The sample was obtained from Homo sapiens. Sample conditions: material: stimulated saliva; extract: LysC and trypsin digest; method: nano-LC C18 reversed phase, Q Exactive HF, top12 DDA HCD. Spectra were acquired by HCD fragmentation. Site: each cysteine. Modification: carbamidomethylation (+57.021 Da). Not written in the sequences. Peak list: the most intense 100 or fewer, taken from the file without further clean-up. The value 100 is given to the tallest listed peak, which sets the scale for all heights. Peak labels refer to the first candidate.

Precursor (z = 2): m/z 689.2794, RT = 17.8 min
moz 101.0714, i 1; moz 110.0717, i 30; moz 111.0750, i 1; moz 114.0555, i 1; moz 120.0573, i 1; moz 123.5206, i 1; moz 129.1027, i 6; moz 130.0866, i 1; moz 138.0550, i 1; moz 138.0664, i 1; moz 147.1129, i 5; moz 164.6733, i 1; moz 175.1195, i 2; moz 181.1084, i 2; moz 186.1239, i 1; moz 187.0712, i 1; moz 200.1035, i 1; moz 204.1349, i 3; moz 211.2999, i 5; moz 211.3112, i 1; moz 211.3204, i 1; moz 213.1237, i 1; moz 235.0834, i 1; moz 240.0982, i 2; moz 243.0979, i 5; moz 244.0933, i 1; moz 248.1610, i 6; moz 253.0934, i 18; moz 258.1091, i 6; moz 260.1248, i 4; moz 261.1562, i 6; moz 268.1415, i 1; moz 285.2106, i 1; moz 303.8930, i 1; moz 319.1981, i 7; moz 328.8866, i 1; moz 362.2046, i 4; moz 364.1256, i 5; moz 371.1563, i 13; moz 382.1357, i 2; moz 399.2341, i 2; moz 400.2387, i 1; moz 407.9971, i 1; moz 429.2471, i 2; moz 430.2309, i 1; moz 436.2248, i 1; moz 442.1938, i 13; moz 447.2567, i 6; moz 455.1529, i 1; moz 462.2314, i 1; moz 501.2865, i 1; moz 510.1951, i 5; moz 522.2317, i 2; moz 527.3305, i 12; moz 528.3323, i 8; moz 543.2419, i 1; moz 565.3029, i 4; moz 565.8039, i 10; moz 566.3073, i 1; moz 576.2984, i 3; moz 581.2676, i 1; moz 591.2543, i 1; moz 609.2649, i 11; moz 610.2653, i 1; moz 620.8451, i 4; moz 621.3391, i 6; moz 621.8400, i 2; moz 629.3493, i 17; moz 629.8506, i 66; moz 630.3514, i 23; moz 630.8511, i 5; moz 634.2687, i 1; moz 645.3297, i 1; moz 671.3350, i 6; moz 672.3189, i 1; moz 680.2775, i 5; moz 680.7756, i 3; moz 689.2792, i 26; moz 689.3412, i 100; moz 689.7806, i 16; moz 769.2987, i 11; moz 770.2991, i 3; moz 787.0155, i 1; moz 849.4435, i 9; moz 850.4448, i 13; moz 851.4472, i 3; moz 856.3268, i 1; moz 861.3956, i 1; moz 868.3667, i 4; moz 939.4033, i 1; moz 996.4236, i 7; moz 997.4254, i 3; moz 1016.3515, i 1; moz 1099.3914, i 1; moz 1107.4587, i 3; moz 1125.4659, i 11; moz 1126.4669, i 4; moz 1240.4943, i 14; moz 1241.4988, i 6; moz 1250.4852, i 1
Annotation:
* 110.07 = immonium H
* 111.08 = immonium H isotope
* 129.10 = y1-H2O
* 130.09 = y1-NH3
* 147.11 = y1
* 186.12 = y2-H2O
* 204.13 = y2
* 235.08 = b2-H2O
* 240.10 = int(EGA-H2O)
* 253.09 = b2
* 258.11 = int(EGA)
* 261.16 = y3
* 362.20 = y4
* 364.13 = b3-H2O
* 382.14 = b3
* 510.20 = b5
* 522.23 = y5
* 581.27 = a6
* 591.25 = b6-H2O
* 609.26 = b6
* 610.27 = b6 isotope
* 680.28 = parent-H2O 2+
* 680.78 = parent-H2O 2+ isotope
* 689.28 = parent 2+
* 689.78 = parent 2+ isotope
* 769.30 = b7
* 770.30 = b7 isotope
* 856.33 = b8
* 868.37 = y8
* 939.40 = y9
* 996.42 = y10
* 997.43 = y10 isotope
* 1016.35 = b9
* 1099.39 = b10-H2O
* 1107.46 = y11-H2O
* 1125.47 = y11
* 1126.47 = y11 isotope
* 1240.49 = y12
* 1241.50 = y12 isotope
Top candidate: HDEGAVCSCTGGK
Match confidence: 99%
Alternatives: none
Modified residues: only the fixed ones | Chemical formula: C52H84N18O22S2 | Calculated mass: 1376.5449 Da | Error: -0.5 ppm | Matched intensity: 38% | From protein: Mucin-5B (MUC5B, Q9HC84) | Residues: 768-780 | Observed mass: 1376.544 Da | Order taken from the database: none